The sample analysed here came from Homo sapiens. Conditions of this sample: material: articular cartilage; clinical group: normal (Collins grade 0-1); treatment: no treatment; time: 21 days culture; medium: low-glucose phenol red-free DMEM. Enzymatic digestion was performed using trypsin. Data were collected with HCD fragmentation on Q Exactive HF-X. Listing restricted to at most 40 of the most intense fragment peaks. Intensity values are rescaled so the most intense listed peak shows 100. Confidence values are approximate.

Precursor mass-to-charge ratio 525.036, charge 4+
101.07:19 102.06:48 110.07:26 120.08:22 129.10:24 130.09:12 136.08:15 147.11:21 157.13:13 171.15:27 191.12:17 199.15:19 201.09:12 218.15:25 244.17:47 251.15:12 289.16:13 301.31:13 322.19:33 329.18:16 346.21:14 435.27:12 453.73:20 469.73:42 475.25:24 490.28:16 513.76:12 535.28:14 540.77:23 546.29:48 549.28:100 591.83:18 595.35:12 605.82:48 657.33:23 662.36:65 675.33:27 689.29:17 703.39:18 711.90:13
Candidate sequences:
1. IHIQAENGPHLLVEAEQAK, probability 0.99
PTMs: none | Molecular formula: C92H149N27O29 | Backbone bonds with an ion: 10 of 18 | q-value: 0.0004 | From protein: Hyaluronan and proteoglycan link protein 1 (HAPLN1, P10915) | Protein positions: 30-48 | Neutral mass: 2096.115 Da | Order not fixed by the main ion series: I1-H2, I3-H10
Peak annotations:
* 549.28 = b10(2+)
* 662.36 = b12(2+)
* 102.06 = E immonium
* 605.82 = b11(2+)
* 546.29 = y5
* 675.33 = y6
* 110.07 = H immonium
* 218.15 = y2
* 475.25 = y4
* 129.10 = y1-H2O
* 657.33 = y6-H2O
* 540.77 = b10-NH3(2+)
* 147.11 = y1
* 101.07 = Q immonium
* 329.18 = y3-NH3
* 346.21 = y3
* 711.90 = b13(2+)
* 251.15 = b2
* 130.09 = y1-NH3
* 201.09 = internal-AE